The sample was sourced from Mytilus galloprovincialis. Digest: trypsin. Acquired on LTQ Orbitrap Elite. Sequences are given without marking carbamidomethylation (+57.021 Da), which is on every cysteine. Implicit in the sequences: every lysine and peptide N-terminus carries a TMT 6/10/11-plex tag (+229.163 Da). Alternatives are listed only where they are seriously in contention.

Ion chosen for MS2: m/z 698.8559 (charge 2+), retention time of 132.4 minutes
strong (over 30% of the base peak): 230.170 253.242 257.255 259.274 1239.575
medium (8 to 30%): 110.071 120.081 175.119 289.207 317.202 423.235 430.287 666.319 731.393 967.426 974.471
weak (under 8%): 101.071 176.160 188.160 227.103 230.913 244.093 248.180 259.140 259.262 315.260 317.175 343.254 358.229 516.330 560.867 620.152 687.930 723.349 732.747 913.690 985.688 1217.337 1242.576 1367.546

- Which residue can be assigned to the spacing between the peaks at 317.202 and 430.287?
  A residue mass of 113.084, that of leucine or isoleucine (L/I), matches the observed gap of 113.085.

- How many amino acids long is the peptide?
  It contains 9 residues.

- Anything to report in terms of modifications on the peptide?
  None to report.

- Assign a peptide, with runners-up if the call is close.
  SIWDQDFTR - firm, 98%

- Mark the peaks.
    175.119 y1
  423.235 y3
  666.319 y5
  967.426 y7
  317.202 b1
  430.287 b2
  731.393 b4
  974.471 b6
  259.140 y2-NH3
  289.207 a1
  101.071 imm Q
  120.081 imm F
  230.170 whole tag

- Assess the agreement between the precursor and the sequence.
  The deviation from the calculated m/z of 698.8566 is -0.9 ppm.

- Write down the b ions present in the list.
  b1, b2, b4 and b6.

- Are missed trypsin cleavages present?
  No, none.